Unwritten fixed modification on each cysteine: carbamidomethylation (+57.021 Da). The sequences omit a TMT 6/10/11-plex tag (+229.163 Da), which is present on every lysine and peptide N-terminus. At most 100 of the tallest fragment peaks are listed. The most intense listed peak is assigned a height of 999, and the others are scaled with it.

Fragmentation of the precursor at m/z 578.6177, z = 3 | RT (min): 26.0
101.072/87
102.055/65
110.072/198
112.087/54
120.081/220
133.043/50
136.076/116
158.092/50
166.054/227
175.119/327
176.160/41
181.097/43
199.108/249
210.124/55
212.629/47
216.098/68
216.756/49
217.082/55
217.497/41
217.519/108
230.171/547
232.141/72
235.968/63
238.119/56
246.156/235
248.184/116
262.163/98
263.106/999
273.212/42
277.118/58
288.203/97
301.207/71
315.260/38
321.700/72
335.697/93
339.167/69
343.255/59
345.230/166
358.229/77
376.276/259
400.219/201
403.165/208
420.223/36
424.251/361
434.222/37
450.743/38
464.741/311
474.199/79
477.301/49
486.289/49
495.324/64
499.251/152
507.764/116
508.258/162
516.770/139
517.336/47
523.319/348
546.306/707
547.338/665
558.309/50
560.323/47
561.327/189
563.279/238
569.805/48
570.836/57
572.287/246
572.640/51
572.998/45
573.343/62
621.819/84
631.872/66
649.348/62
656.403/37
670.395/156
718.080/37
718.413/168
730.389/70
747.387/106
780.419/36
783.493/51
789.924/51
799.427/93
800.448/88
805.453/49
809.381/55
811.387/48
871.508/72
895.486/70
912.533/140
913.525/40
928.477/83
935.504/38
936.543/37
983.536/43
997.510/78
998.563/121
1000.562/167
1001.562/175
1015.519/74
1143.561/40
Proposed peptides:
- GHVFEESQVAGTPM(ox) (98%)
Modified residues: oxidation on M14 | Theoretical neutral mass: 1732.8293 Da | Mass error: +1.1 ppm | Matched intensity: 45% | Precursor neutral mass: 1732.831 Da
Peak annotations: imm Q at 101.07, imm E at 102.06, imm H at 110.07, imm F at 120.08, y1 at 166.05, y2-64 at 199.11, b2^2+ at 212.63, whole tag at 230.17, b3^2+ at 262.16, y2 at 263.11, b4^2+ at 335.70, b5^2+ at 400.22, y4-18 at 403.17, b2 at 424.25, b6^2+ at 464.74, y5-18 at 474.20, a3 at 495.32, b7-18^2+ at 499.25, b7^2+ at 508.26, b3 at 523.32, b8-18^2+ at 563.28, b8^2+ at 572.29, b9^2+ at 621.82, b4 at 670.40, b5 at 799.43, b6 at 928.48, b8 at 1143.56

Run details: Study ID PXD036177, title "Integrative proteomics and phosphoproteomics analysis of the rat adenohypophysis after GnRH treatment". The biological material was derived from Rattus norvegicus. Recorded for this sample: material: adenohypophysis; multiplexed conditions: negative control and GnRH (gonadorelin) treated. Proteolytic enzyme: trypsin. Acquisition: HCD on Q Exactive HF.